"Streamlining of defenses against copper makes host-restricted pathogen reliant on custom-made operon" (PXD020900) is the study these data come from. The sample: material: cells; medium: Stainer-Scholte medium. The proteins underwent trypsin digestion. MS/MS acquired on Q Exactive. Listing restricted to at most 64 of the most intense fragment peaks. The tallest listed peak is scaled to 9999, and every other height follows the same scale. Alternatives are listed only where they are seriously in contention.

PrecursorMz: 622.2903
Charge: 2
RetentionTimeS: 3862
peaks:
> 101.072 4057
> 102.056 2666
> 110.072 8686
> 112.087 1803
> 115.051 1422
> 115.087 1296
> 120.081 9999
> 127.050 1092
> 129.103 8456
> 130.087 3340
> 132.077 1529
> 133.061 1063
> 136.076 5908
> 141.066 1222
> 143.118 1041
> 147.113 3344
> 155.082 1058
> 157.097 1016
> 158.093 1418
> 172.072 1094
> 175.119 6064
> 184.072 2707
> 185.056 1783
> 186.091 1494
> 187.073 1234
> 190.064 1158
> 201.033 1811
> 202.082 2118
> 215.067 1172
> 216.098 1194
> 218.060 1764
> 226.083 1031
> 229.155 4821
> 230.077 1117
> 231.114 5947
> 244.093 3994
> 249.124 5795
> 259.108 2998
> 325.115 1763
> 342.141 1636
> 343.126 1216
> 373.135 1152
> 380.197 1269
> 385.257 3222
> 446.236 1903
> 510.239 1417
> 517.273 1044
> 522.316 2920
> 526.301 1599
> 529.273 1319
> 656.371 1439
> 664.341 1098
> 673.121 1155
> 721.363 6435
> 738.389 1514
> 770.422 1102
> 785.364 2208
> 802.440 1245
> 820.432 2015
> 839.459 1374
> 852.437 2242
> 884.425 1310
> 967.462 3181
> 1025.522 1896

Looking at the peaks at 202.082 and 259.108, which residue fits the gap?
The two peaks differ by 57.026; this matches glycine (G), residue mass 57.021.

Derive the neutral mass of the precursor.
It is 1242.566 Da, since (m/z − 1.00728) × 2 gives that value.

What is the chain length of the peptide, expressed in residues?
The peptide has 12 residues.

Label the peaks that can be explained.
175.12 = y1, 510.24 = y4, 785.36 = y7, 884.43 = y8, 202.08 = b2, 259.11 = b3, 158.09 = y1-NH3, 446.24 = y4-CH4SO, 517.27 = y5-CH4SO, 664.34 = y6-CH4SO, 721.36 = y7-CH4SO, 820.43 = y8-CH4SO, 967.46 = y9-H2O, 184.07 = b2-H2O, 185.06 = b2-NH3, 342.14 = b4-H2O, 343.13 = b4-NH3, 112.09 = R-NH3 immonium, 120.08 = F immonium

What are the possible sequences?
SNGTVGFASTM[Oxidation]R (0.99)

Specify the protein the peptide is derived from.
DNA-directed RNA polymerase subunit beta' (rpoC, Q7WRD8), residues 954 to 965.

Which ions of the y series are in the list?
y1, y4, y7 and y8.